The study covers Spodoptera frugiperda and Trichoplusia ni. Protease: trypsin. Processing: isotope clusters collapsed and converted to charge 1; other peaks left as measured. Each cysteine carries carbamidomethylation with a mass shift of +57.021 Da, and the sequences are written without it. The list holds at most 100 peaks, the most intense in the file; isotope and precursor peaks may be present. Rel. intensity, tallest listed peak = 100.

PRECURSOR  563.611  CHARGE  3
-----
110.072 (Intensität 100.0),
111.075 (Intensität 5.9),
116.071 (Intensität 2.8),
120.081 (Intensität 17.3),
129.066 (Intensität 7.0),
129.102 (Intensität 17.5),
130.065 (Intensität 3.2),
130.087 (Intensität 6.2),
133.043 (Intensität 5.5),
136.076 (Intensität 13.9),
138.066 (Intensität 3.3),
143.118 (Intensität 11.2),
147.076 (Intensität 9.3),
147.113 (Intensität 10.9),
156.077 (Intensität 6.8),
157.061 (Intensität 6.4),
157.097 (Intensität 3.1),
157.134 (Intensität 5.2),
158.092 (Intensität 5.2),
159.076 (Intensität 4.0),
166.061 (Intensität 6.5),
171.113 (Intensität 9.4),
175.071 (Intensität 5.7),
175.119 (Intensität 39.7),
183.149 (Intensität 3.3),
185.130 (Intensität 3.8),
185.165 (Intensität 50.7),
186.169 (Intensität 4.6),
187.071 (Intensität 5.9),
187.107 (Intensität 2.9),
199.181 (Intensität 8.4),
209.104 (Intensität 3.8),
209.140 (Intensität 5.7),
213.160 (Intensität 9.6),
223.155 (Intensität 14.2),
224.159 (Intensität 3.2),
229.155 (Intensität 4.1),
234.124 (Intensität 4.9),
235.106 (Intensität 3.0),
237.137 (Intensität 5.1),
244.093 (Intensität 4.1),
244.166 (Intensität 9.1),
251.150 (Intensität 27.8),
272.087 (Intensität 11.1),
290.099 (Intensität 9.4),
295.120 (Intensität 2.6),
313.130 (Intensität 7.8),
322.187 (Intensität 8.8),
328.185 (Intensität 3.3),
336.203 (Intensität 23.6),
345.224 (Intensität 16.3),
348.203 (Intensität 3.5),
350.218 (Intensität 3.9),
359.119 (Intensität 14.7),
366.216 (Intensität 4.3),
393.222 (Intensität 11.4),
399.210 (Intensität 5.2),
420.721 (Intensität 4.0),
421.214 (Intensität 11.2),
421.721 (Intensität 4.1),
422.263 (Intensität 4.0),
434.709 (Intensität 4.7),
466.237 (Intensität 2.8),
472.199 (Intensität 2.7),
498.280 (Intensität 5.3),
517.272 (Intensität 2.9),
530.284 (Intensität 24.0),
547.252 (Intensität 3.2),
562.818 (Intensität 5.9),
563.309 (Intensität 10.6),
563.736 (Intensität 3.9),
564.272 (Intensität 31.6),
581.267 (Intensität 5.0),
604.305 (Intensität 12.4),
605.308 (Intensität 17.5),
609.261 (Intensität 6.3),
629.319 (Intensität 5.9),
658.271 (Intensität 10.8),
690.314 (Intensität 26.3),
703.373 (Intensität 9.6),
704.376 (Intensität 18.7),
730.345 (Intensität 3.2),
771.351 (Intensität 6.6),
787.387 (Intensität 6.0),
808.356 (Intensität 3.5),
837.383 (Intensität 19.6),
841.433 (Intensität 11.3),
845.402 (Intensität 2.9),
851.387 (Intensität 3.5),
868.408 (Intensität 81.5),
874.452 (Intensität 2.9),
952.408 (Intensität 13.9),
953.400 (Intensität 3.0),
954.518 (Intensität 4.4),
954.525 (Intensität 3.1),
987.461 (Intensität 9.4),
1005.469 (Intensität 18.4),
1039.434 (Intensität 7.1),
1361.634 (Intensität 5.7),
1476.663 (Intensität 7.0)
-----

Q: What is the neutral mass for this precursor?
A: Computed: 1687.811 Da. Method: (m/z − 1.00728) × 3.

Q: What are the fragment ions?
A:
| m/z | ion |
|---|---|
| 175.12 | y1 |
| 658.27 | y5 |
| 771.35 | y6 |
| 868.41 | y7 |
| 434.71 | y7^2 |
| 1005.47 | y8 |
| 1361.63 | y12 |
| 1476.66 | y13 |
| 213.16 | b2 |
| 328.19 | b3 |
| 158.09 | y1-NH3 |
| 851.39 | y7-NH3 |
| 987.46 | y8-H2O |
| 185.17 | a2 |
| 244.09 | int DAG |
| 348.20 | int IHP |
| 359.12 | int DAGD |
| 110.07 | imm(H) |
| 133.04 | imm(C(cam)) |
| 111.08 | imm(H) iso1 |
| 186.17 | a2 iso1 |

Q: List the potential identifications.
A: LVDAGDIHPIGHCER (high)

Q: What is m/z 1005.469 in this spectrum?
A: m/z 1005.469 is y8: the last 8 residues (HPIGHCER), charge 1+.

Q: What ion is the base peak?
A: m/z 110.072 = imm(H); the immonium ion of histidine.

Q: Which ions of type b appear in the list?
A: b2 and b3.

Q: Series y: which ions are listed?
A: y1, y5, y6, y7, y8, y12 and y13.